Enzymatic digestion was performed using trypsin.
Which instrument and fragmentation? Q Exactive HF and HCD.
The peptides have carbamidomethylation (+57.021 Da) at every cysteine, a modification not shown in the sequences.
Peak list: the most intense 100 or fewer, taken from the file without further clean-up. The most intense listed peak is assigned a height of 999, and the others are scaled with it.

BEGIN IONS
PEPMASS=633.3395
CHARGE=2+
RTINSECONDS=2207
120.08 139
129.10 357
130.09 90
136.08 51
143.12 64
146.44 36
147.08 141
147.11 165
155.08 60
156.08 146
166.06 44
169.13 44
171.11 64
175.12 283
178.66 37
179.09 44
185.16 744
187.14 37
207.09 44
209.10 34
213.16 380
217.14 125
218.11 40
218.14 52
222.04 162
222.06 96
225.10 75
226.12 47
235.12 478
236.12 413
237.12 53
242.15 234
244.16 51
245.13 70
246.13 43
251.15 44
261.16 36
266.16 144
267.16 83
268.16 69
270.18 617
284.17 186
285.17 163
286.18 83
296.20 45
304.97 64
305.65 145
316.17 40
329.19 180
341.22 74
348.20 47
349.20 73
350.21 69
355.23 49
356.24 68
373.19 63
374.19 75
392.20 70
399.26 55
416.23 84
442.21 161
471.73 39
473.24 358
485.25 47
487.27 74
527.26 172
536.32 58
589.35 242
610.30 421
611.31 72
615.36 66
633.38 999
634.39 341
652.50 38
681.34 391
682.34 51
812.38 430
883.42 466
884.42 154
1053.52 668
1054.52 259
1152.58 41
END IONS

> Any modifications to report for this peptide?
Negative.

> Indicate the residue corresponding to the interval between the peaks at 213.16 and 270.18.
Observed difference: 57.02. Matching residue: glycine (G). Residue mass: 57.02.

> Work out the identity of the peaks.
y1 +R (175.12), y3 +PG (329.19), y4 +S (416.23), y5 +G (473.24), y6 +H (610.30), y6++ (305.65), y7 +A (681.34), y8 +M (812.38), y9 +A (883.42), y9++ (442.21), y11 +GL (1053.52), y11++ (527.26), y12 +V (1152.58), b2 +LV (213.16), b3 +G (270.18), a2 (185.16), GL-CO internal (143.12), PG internal (155.08), GL internal (171.11), AH internal (209.10), GLA internal (242.15), VGLA internal (341.22), GLAM internal (373.19), y6 13C (611.31), y7 13C (682.34), y9 13C (884.42), y11 13C (1054.52)

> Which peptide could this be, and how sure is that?
LVGLAMAHGSPGR
Confidence in the match: secure, 99%

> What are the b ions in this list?
b2 and b3.

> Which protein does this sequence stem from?
Retinol dehydrogenase 13 (Rdh13, Q8CEE7), residues 316 to 328.